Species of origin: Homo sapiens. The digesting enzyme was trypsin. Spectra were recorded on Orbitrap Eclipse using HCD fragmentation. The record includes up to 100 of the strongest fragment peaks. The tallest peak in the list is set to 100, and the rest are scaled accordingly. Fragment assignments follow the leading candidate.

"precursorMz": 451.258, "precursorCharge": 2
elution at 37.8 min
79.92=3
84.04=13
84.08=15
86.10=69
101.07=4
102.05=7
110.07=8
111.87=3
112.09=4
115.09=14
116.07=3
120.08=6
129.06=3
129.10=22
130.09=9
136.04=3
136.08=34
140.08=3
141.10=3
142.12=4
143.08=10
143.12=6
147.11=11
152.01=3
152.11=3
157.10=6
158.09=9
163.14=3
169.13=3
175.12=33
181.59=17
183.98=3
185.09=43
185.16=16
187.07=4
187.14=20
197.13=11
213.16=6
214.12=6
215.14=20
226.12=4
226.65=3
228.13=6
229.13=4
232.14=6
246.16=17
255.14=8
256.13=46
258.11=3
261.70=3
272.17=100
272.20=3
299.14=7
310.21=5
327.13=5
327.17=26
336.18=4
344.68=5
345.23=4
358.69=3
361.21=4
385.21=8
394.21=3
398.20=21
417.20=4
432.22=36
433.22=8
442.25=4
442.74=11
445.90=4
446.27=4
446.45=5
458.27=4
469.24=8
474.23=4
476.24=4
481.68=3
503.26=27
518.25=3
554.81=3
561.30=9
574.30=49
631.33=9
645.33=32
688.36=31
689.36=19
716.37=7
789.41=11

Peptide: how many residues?
8 residues.

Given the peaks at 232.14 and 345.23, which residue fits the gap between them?
Observed 113.09, residue mass 113.08, matched to leucine or isoleucine (L/I).

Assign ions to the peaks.
- 84.04: immonium Q-NH3
- 86.10: immonium L/I
- 101.07: immonium Q
- 112.09: immonium R-NH3
- 158.09: y1-NH3
- 175.12: y1
- 185.16: a2
- 213.16: b2
- 232.14: y2
- 336.18: y6-H2O++
- 345.23: y3
- 442.25: precursor-H2O++
- 442.74: precursor-NH3++
- 446.27: y4
- 561.30: y5
- 689.36: y6

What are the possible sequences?
VLQDTLGR
Estimated probability: 0.99
Probably co-isolated: ITLTSDPR/2 at m/z 451.75, with b2 215.14, y2 272.17, y4 474.23, b6 631.33, y6 688.36, y7 789.41